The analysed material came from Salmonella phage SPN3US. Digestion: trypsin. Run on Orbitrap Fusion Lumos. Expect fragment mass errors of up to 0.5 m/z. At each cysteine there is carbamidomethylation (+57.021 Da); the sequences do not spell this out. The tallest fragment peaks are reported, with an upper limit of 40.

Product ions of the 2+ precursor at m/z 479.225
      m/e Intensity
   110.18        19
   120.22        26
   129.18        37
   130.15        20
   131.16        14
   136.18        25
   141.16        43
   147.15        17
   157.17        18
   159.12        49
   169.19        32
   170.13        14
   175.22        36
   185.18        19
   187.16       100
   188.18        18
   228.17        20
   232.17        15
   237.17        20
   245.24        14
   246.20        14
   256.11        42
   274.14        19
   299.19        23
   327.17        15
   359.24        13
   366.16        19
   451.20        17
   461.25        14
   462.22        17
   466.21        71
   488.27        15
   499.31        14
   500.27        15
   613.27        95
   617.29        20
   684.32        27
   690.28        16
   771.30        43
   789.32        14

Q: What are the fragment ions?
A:
- 175.22: y1
- 466.21: y4
- 613.27: y5
- 684.32: y6
- 771.30: y7
- 187.16: b2
- 274.14: b3
- 157.17: y1-H2O
- 256.11: b3-H2O
- 327.17: b4-H2O
- 159.12: a2
- 120.22: immonium F

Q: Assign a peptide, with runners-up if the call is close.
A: {"ADSAFGFSR": "firm, 99%"}

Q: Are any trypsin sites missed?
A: Missed cleavages: none.